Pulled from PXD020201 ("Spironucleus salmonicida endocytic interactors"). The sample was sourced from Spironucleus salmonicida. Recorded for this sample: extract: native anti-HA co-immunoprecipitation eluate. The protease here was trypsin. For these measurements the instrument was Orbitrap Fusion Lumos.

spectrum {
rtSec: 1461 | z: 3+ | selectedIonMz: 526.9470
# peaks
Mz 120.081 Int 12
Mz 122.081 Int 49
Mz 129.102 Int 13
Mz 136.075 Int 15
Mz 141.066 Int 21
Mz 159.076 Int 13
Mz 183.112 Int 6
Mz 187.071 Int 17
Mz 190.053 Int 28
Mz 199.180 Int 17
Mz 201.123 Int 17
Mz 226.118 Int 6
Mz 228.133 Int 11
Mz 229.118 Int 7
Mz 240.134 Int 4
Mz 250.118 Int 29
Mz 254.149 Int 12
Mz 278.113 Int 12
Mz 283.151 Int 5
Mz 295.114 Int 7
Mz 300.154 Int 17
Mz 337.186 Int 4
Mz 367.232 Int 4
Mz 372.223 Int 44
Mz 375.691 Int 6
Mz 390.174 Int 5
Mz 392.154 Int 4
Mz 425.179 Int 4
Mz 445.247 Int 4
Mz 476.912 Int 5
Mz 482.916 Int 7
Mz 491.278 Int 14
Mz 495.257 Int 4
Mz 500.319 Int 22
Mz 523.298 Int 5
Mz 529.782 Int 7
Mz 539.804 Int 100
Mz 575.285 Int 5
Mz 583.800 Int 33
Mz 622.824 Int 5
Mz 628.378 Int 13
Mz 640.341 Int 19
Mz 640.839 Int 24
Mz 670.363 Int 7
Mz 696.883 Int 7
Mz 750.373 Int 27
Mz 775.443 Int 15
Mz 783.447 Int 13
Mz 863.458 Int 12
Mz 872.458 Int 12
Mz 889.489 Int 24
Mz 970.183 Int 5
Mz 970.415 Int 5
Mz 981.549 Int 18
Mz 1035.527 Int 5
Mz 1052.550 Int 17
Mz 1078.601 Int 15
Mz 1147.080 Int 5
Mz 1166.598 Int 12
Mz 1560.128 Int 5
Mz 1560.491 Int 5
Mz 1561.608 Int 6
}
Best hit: ADLLNYNFQKPQK (near certain, 99%)
Molecular formula: C72H111N19O21 | Explained intensity: 41% | Cleavages seen: 9 of 12 | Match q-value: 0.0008 | Protein match: Vacuolar ATP synthase subunit d (SS50377_17202, V6LF31) | Taxon: Spironucleus salmonicida | Neutral mass: 1577.819 Da
Interpreted peaks: y3 +PQK 372.223, y4 +K 500.319, y5 +Q 628.378, y6 +F 775.443, y7 +N 889.489, y7++ 445.247, y8 +Y 1052.550, y9 +N 1166.598, y9++ 583.800, y10++ +L 640.341, y11++ +L 696.883, b2 +AD 187.071, b3 +L 300.154, y1-H2O 129.102, y7-NH3 872.458, y8-NH3 1035.527, y9-NH3++ 575.285, a2 159.076, NFQ internal 390.174, NYN internal 392.154, YNF internal 425.179, imm F 120.081, imm Y 136.075, y10++ isotope 640.839